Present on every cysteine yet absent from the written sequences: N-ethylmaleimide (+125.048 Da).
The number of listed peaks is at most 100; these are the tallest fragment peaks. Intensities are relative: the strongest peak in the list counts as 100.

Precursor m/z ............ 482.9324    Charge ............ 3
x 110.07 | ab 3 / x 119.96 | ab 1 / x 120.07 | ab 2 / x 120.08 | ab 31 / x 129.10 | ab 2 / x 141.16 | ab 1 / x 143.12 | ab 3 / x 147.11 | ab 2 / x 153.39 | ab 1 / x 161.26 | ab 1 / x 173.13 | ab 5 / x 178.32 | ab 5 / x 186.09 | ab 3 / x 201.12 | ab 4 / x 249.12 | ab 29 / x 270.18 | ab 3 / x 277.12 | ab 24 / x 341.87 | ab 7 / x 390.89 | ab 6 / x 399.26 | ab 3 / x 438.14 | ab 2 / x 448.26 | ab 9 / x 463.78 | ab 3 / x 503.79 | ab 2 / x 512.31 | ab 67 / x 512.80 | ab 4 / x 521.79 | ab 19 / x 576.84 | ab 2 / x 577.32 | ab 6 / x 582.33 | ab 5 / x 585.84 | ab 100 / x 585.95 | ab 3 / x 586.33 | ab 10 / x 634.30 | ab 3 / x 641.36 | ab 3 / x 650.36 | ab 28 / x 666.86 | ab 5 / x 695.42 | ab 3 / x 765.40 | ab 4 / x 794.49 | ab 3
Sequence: FEFPERPGALRK
Chance of being right: 99%
Molecular formula: C67H103N19O17; Monoisotopic mass: 1445.7779 Da; Intensity explained: 76%
Matched peaks:
y1: 147.11
y7++: 399.26
y8++: 463.78
y9++: 512.31
y9+++: 341.87
y10++: 585.84
y10+++: 390.89
y11++: 650.36
b2: 277.12
y1-H2O: 129.10
y9-NH3++: 503.79
y10-H2O++: 576.84
y10-NH3++: 577.32
y11-H2O++: 641.36
a2: 249.12
imm F: 120.08

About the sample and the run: The study's record names Yarrowia lipolytica and Rhodotorula toruloides. Sample details: strain: IFO0880; material: cells; method: label-free data-dependent acquisition, Orbitrap Fusion Lumos. The sample was digested using trypsin. The method of fragmentation was HCD.